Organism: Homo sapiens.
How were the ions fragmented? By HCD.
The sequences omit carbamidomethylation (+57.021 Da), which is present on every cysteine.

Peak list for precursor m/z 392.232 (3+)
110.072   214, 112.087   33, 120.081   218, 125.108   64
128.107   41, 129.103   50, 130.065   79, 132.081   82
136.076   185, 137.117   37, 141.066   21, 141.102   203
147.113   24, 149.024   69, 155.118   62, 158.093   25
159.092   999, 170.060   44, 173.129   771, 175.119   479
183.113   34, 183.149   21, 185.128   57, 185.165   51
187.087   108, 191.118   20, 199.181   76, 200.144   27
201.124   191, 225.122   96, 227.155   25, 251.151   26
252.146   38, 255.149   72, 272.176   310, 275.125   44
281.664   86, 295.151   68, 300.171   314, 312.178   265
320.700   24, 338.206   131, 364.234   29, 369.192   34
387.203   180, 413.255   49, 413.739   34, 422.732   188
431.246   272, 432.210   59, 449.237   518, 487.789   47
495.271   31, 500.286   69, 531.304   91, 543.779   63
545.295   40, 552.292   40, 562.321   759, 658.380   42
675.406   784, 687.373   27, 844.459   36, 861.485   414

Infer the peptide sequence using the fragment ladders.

The precursor sits at m/z 392.232 with charge 3+, so the neutral mass is 1173.674 Da.

Start at 19.018 (water plus a proton) and follow the y series from the C-terminus:
y1 175.119: +156.101 = R
y2 312.178: +137.059 = H
y3 449.237: +137.059 = H
y4 562.321: +113.084 = L/I
y5 675.406: +113.085 = L/I
y6 861.485: +186.079 = W
How far from the last y ion to MH+? 313.20 = an open gap

The b ladder begins at 1.007 (a proton) and is read from the N-terminus:
b2 201.124: +200.117 = maybe L/I + S, or T + V; order not shown
b4 500.286: +299.162 = maybe L/I + W; order not shown

Between the cleavages of b 201.124 and y 861.485, by the precursor mass: 113.08 = L/I

These singly charged ions give only part of the sequence: <200.117>LWLLHHR. Leu and Ile weigh the same, so both are written L.

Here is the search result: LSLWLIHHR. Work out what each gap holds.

200.117: LS, 200.116 by calculation
The whole peptide comes to 1173.677 Da, against 1173.674 measured.

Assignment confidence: 0.99
Labelled peaks: imm(H) 110.072, imm(R-NH3) 112.087, y1-NH3 158.093, imm(W) 159.092, a2 173.129, y1 175.119, b2-H2O 183.113, b2 201.124, y3^2+ 225.122, IH internal 251.151, LW-CO internal 272.176, HH internal 275.125, y4^2+ 281.664, y2-NH3 295.151, LW internal 300.171, y2 312.178, y5^2+ 338.206, LIH internal 364.234, SLW-H2O internal 369.192, SLW internal 387.203, LWL internal 413.255, y6-NH3^2+ 422.732, y6^2+ 431.246, y3-NH3 432.210, y3 449.237, y7^2+ 487.789, b4 500.286, y8^2+ 531.304, y4-NH3 545.295, y4 562.321, y5-NH3 658.380, y5 675.406, y6-NH3 844.459, y6 861.485